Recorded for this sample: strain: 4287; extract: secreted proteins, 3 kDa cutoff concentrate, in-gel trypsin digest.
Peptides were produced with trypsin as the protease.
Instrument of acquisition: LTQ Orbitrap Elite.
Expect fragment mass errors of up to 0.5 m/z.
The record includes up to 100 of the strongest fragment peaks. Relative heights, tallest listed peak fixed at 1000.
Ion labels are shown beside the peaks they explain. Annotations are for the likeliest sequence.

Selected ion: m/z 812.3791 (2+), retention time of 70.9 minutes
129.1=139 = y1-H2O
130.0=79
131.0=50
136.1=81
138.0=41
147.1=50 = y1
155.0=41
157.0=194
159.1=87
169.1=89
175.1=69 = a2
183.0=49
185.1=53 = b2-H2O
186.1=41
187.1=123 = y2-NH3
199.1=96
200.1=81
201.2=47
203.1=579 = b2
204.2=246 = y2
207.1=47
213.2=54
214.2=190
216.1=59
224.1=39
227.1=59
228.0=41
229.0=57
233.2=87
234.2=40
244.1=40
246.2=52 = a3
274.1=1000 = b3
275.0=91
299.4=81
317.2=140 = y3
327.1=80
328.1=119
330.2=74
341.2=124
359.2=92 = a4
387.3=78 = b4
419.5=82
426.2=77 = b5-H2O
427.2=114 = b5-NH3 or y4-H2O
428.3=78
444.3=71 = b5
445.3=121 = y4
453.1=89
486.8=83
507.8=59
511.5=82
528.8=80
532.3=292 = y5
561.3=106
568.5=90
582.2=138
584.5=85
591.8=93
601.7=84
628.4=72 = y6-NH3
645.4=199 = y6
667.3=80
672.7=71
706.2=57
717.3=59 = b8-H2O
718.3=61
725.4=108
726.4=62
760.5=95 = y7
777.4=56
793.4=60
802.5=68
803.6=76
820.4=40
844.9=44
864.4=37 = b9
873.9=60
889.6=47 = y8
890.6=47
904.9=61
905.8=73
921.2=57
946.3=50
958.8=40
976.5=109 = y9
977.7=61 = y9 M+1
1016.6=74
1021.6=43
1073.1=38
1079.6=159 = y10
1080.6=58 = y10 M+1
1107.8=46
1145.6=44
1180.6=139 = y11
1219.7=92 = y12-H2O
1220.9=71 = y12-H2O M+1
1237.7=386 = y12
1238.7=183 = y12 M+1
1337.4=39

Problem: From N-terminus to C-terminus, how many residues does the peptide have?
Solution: 16 residues in total.

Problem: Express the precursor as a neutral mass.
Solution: The calculation (m/z − 1.00728) × 2 returns 1622.744 Da.

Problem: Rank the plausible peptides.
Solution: SDAIGTCSEDLSQLGK (prob. 99%)

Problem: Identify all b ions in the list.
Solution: b2, b3, b4, b5 and b9.

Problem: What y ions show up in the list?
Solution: y1, y2, y3, y4, y5, y6, y7, y8, y9, y10, y11 and y12.

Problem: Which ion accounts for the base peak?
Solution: The peak at m/z 274.1 comes from b3, that is, the first 3 residues (SDA), charge 1+.

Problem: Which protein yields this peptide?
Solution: FAD-binding PCMH-type domain-containing protein (FOXG_09791, A0A0J9VE01), residues 28 to 43.